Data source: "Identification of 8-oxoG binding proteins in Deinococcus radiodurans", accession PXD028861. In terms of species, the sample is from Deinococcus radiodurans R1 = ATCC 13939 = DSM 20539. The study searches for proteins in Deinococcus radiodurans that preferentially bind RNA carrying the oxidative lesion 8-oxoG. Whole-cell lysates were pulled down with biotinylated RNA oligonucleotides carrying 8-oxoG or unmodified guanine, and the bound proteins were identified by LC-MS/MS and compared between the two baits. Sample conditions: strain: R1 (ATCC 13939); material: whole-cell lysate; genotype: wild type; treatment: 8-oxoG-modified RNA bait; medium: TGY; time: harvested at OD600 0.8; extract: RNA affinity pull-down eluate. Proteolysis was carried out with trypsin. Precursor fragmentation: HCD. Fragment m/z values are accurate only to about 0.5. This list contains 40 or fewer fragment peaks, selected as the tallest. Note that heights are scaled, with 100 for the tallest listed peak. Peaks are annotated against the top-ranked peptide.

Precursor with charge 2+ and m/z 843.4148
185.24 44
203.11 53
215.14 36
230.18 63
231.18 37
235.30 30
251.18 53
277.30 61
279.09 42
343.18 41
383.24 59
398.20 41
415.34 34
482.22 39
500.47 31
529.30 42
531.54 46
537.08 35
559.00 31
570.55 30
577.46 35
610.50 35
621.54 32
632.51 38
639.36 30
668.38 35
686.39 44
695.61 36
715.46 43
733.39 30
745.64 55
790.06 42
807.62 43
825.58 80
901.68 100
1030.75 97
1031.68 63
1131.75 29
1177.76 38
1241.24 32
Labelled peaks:
| m/z | ion |
|---|---|
| 901.68 | y8+ |
| 1030.75 | y9+ |
| 1031.68 | y9+ isotope |
| 745.64 | y6+ |
| 251.18 | a2+ |
| 531.54 | y4+ |
| 632.51 | y5+ |
| 1177.76 | y10+ |
Likeliest peptide: FMTEFEGVITNLER [very strong, 99%]
Modifications: none
Matched intensity: 27%
Cleavages seen: 6 of 13